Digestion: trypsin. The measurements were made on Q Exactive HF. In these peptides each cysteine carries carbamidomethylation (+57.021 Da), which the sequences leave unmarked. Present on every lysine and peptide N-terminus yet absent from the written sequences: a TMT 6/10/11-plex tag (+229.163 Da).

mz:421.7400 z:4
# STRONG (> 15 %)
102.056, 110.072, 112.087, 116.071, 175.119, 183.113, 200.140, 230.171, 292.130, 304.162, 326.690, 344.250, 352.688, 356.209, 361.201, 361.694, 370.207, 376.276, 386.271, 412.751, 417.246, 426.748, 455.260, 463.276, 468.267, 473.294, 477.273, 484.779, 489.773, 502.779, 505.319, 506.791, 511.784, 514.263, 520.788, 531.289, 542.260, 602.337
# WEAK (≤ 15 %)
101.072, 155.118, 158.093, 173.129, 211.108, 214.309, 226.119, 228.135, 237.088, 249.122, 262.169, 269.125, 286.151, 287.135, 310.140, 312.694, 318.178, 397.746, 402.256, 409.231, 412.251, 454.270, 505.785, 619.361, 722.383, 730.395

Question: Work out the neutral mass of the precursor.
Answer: Computed: 1682.931 Da. Method: (m/z − 1.00728) × 4.

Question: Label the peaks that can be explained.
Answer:
175.119 → y1 +R
304.162 → y2 +E
417.246 → y3 +L
531.289 → y4 +N
386.271 → b1 +R
262.169 → b2++ +H
326.690 → b3++ +E
370.207 → b4++ +S
426.748 → b5++ +L
477.273 → b6++ +T
520.788 → b7++ +S
158.093 → y1-NH3
286.151 → y2-H2O
287.135 → y2-NH3
514.263 → y4-NH3
505.319 → b2-H2O
318.178 → b3-NH3++
722.383 → b4-NH3
361.201 → b4-H2O++
361.694 → b4-NH3++
468.267 → b6-H2O++
511.784 → b7-H2O++
200.140 → internal LN-CO
228.135 → internal LN
102.056 → imm E
110.072 → imm H
112.087 → imm R-NH3
230.171 → intact tag

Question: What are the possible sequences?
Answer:
- RHESLTSLNLER [near certain, 99%]

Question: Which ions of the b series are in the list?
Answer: b1, b2, b3, b4, b5, b6 and b7.

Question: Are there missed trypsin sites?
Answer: After R1; 1 in total.

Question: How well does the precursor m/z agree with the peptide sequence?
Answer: Compared with the calculated m/z (421.7389), the error amounts to +2.5 ppm.

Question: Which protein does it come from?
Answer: Protein FAM162A (Fam162a, Q9D6U8), residues 129 to 140.